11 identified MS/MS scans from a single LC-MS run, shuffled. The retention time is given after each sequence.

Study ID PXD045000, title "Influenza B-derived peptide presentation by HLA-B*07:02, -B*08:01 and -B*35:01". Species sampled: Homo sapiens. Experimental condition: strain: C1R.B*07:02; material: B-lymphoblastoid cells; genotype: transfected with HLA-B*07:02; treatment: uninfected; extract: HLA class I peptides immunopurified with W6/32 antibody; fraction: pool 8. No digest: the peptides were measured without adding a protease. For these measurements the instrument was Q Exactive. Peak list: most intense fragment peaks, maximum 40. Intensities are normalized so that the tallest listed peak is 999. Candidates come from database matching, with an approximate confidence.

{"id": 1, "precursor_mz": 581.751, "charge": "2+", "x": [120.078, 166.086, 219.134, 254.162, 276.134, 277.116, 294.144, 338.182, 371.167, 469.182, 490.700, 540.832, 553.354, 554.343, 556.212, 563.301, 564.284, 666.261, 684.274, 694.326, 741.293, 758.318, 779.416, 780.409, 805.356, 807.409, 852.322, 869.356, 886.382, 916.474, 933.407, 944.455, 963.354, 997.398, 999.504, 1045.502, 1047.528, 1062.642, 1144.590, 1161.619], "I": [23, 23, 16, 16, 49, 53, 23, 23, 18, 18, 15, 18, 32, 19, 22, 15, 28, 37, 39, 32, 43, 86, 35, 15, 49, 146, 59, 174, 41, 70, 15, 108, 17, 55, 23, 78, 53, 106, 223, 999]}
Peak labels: 120.078 (imm(F)); 166.086 (y1); 276.134 (y2-18); 277.116 (y2-17); 294.144 (y2); 469.182 (b4); 490.700 (b9-17^2); 556.212 (b5); 666.261 (b6-18); 684.274 (b6); 694.326 (y6); 741.293 (b7); 805.356 (b8-64); 852.322 (b8-17); 869.356 (b8); 997.398 (b9)
Best candidate: SPM[Oxidation]HSQGQQF
Conf.: almost certain
Not ruled out: -
tR = 21.1 min

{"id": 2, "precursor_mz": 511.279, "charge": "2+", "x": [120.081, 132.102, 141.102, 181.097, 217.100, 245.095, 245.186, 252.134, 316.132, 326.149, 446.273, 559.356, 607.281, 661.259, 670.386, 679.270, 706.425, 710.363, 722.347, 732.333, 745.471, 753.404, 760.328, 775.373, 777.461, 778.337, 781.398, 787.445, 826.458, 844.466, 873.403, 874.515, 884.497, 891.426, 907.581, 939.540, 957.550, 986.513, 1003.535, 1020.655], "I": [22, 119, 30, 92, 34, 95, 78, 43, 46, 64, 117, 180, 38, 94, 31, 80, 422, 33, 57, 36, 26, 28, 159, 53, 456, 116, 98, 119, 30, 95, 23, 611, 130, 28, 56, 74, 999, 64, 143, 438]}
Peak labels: 120.081 (imm(F)); 132.102 (y1); 181.097 (b2-64); 217.100 (a2); 245.095 (b2); 252.134 (b3-64); 316.132 (b3); 446.273 (y4); 559.356 (y5); 706.425 (y6); 777.461 (y7); 826.458 (b8-64); 874.515 (y8)
Best candidate: M[Oxidation]PAFLRSAL
Conf.: almost certain
Not ruled out: -
tR = 44.9 min

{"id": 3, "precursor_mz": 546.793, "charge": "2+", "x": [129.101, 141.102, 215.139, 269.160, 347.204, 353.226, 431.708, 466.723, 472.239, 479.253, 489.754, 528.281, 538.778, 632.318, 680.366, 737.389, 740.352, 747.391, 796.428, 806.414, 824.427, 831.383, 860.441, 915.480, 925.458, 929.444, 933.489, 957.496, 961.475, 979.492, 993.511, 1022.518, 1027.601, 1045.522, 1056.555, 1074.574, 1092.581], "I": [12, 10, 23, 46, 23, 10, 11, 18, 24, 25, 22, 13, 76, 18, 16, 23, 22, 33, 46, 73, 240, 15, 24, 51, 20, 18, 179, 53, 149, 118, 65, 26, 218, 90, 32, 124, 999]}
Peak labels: 269.160 (y2); 353.226 (b3); 472.239 (b9-18^2); 680.366 (b6); 737.389 (b7); 740.352 (y7); 796.428 (a8); 806.414 (b8-18); 824.427 (b8); 933.489 (a9); 961.475 (b9); 993.511 (y9)
Best candidate: VPRPTEGSHL
Conf.: almost certain
Not ruled out: -
tR = 24.3 min

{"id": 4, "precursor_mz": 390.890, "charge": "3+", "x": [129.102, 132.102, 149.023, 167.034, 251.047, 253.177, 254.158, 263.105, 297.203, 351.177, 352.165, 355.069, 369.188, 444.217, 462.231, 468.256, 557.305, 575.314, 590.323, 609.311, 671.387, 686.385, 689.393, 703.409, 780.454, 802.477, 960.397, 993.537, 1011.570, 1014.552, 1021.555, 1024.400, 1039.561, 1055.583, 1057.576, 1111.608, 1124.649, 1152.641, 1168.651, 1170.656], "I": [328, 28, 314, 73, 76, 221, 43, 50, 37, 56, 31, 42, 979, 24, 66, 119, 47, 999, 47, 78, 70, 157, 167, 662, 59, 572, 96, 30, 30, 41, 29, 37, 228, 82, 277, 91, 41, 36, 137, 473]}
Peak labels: 132.102 (y1); 254.158 (b2); 351.177 (b3-18); 352.165 (b3-17); 369.188 (b3); 444.217 (internal GRTE); 468.256 (b4); 557.305 (y5-18); 575.314 (y5); 686.385 (y6-17); 703.409 (y6); 802.477 (y7); 1011.570 (a9); 1014.552 (y9); 1021.555 (b9-18); 1039.561 (b9); 1170.656 (p)
Best candidate: RPDVKGRTEI
Conf.: almost certain
Not ruled out: -
tR = 20.1 min

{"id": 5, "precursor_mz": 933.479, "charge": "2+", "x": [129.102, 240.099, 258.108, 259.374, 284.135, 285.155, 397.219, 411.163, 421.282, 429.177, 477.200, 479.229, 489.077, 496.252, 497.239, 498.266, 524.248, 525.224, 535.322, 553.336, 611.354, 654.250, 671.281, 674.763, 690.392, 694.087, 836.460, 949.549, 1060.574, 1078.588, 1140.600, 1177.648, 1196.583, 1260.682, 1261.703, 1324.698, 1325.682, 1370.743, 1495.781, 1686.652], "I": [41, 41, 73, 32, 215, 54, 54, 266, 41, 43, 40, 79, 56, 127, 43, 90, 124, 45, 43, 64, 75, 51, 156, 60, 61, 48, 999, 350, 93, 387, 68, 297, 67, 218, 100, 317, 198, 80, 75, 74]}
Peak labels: 240.099 (b2-18); 258.108 (b2); 284.135 (y2); 285.155 (internal NGI); 397.219 (y3); 411.163 (b4-18); 498.266 (y4); 524.248 (b5-18); 525.224 (b5-17); 553.336 (internal PQLTI); 611.354 (y5); 671.281 (b6-18); 690.392 (internal PQLTIH); 836.460 (y7); 949.549 (y8); 1060.574 (y9-18); 1078.588 (y9); 1177.648 (y10); 1324.698 (y11)
Best candidate: EQNGIM[Oxidation]VELPQLTIHQ
Conf.: almost certain
Not ruled out: -
tR = 63.3 min

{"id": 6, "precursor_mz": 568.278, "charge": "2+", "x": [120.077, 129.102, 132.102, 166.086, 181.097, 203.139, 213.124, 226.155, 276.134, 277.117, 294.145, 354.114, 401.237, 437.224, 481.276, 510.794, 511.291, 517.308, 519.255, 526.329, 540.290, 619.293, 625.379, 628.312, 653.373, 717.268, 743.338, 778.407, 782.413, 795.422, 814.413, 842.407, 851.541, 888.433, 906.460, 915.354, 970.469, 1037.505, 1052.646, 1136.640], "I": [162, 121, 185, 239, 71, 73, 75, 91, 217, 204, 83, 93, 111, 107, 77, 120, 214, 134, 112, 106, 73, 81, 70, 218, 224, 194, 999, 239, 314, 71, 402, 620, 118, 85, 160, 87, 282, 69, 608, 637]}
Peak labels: 166.086 (y1); 226.155 (b2); 276.134 (y2-18); 277.117 (y2-17); 294.145 (y2); 481.276 (b5); 628.312 (b6); 743.338 (b7); 778.407 (b8-64); 814.413 (a8); 842.407 (b8); 970.469 (b9)
Best candidate: KPSPAM[Oxidation]DVQF
Conf.: almost certain
Not ruled out: -
tR = 33.6 min

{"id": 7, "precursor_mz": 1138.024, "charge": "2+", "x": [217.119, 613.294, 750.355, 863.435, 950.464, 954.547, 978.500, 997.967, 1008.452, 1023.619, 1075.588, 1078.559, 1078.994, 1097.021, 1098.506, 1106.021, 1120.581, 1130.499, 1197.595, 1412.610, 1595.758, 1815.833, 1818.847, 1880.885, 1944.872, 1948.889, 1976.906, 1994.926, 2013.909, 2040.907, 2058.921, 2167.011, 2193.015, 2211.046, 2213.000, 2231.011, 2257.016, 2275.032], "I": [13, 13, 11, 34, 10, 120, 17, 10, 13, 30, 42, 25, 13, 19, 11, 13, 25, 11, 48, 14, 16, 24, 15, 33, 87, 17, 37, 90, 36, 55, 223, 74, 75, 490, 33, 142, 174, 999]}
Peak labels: 217.119 (y2); 613.294 (b5); 750.355 (b6); 863.435 (b7); 950.464 (b8); 1078.559 (b9); 1078.994 (y18-17^2); 1106.021 (p-64^2); 1412.610 (y12); 1595.758 (b13); 1815.833 (b15); 1818.847 (y15); 1880.885 (b16-64); 1944.872 (b16); 1994.926 (b17-64); 2040.907 (b17-18); 2058.921 (b17); 2275.032 (p)
Best candidate: TPEERHLSKM[Oxidation]QQNGYENPT
Conf.: almost certain
Not ruled out: -
tR = 22.0 min

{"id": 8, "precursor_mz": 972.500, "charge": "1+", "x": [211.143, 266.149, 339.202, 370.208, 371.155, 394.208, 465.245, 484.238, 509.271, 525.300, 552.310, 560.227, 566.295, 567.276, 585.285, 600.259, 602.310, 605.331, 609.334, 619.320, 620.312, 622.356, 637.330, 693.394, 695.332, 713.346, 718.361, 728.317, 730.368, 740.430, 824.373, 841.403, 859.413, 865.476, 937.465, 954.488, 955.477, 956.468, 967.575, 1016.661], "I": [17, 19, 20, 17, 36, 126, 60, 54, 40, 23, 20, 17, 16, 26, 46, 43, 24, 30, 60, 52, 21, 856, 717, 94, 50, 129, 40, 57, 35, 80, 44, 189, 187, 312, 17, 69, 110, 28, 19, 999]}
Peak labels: 211.143 (b2); 370.208 (y3-18); 484.238 (b5); 567.276 (b6-18); 585.285 (b6); 695.332 (b7-18); 713.346 (b7); 824.373 (b8-17); 841.403 (b8); 859.413 (y8); 954.488 (p-18); 955.477 (p-17)
Best candidate: IPASDTQQL
Conf.: almost certain
Not ruled out: -
tR = 36.4 min

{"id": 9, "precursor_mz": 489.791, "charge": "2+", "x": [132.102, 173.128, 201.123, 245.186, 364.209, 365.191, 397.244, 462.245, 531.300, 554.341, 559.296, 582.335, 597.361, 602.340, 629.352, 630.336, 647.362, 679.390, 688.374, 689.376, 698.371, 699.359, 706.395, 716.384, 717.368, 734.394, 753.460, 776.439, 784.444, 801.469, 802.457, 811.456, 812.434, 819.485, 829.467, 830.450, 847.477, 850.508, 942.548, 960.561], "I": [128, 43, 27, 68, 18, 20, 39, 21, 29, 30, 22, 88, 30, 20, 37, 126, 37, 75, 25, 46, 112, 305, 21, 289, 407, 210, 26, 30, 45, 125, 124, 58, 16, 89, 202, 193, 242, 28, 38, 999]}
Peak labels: 132.102 (y1); 173.128 (internal SL-28); 201.123 (internal SL); 245.186 (y2); 364.209 (b3-18); 365.191 (b3-17); 462.245 (b4-17); 559.296 (b5-17); 597.361 (y6); 629.352 (b6-18); 630.336 (b6-17); 647.362 (b6); 706.395 (a7); 716.384 (b7-18); 717.368 (b7-17); 734.394 (b7); 753.460 (y7); 819.485 (a8); 829.467 (b8-18); 830.450 (b8-17); 847.477 (b8); 850.508 (y8)
Best candidate: QPRPPASLL
Conf.: almost certain
Not ruled out: -
tR = 38.7 min

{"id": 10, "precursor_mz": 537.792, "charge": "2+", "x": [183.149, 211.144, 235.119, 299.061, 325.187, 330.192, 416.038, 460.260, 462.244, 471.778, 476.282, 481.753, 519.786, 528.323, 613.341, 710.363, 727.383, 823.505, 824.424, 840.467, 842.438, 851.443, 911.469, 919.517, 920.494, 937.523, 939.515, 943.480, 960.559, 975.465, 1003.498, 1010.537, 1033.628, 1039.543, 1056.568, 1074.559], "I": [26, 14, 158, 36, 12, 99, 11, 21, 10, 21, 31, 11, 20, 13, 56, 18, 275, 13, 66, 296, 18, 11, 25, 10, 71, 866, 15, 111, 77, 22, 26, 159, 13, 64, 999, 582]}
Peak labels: 183.149 (internal PL-28); 211.144 (internal PL); 235.119 (b2); 325.187 (internal PLN); 330.192 (b3-18); 460.260 (y8-18^2); 462.244 (b4); 476.282 (y4); 613.341 (y5); 710.363 (y6-17); 727.383 (y6); 824.424 (b7-18); 840.467 (y7); 842.438 (b7); 919.517 (y8-18); 920.494 (y8-17); 937.523 (y8); 943.480 (b8)
Best candidate: HPLNHSRTL
Conf.: almost certain
Not ruled out: -
tR = 18.2 min

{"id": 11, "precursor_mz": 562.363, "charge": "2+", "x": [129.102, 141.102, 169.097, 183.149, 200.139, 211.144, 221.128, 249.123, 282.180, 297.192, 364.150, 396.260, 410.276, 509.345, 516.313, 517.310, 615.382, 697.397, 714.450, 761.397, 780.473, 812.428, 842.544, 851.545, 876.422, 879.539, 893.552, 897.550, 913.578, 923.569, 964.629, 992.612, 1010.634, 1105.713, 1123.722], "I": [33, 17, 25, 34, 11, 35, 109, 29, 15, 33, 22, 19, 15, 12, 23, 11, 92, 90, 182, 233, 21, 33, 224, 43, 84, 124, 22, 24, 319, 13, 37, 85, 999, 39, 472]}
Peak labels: 141.102 (internal PA-28); 169.097 (internal PA); 183.149 (a2); 200.139 (internal AK); 211.144 (b2); 282.180 (b3); 297.192 (internal PAK); 396.260 (internal PAKV); 410.276 (b4); 509.345 (b5); 516.313 (y4); 615.382 (y5); 714.450 (y6); 842.544 (y7); 893.552 (b8); 913.578 (y8); 1010.634 (y9); 1123.722 (p)
Best candidate: IPAKVVREVL
Conf.: almost certain
Not ruled out: -
Apparently also in the isolation window: TFDPM[Oxidation]TRQI, charge 2, m/z 562.77; its peaks: 249.123 (b2); 364.150 (b3); 517.310 (y4); 761.397 (y6); 876.422 (y7)
tR = 34.2 min